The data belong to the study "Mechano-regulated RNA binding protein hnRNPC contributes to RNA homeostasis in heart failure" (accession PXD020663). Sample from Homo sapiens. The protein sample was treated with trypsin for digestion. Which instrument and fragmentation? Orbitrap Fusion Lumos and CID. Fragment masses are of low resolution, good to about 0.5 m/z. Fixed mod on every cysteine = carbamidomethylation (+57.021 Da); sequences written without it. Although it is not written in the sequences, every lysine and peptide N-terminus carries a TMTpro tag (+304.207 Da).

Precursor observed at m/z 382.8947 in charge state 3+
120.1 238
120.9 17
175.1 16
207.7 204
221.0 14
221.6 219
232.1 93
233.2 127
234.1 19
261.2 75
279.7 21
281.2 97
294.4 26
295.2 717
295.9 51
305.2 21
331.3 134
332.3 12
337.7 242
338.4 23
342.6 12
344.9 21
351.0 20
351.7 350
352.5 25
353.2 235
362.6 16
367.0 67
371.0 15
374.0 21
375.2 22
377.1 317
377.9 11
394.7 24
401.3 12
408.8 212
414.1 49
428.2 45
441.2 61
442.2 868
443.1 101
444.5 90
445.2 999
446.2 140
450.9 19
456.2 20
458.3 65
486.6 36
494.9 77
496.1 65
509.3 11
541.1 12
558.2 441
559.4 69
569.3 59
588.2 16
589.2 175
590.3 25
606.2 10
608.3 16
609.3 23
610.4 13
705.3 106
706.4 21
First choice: HFLNVGR
Confidence: firm
Elemental formula: C46[13C]7H84N14[15N]2O12 | Calculated monoisotopic mass: 1145.6630 Da | Explained intensity: 77% | Cleavages seen: 6 of 6 | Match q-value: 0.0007 | Source protein: Nebulin-related-anchoring protein (NRAP, Q86VF7) | Species: Homo sapiens | Residues the ladder does not order: none
Assignments: 120.1 [F immonium], 221.6 [b1 2+], 232.1 [y2], 279.7 [y5 2+], 295.2 [b2 2+], 331.3 [y3], 351.7 [b3 2+], 353.2 [y6 2+], 377.1 [parent-H2O 3+], 408.8 [b4 2+], 414.1 [a1], 428.2 [y4-NH3], 442.2 [b1], 443.1 [b1 isotope], 445.2 [y4], 446.2 [y4 isotope], 458.3 [b5 2+], 486.6 [b6 2+], 558.2 [y5], 559.4 [y5 isotope], 589.2 [b2], 590.3 [b2 isotope], 705.3 [y6], 706.4 [y6 isotope]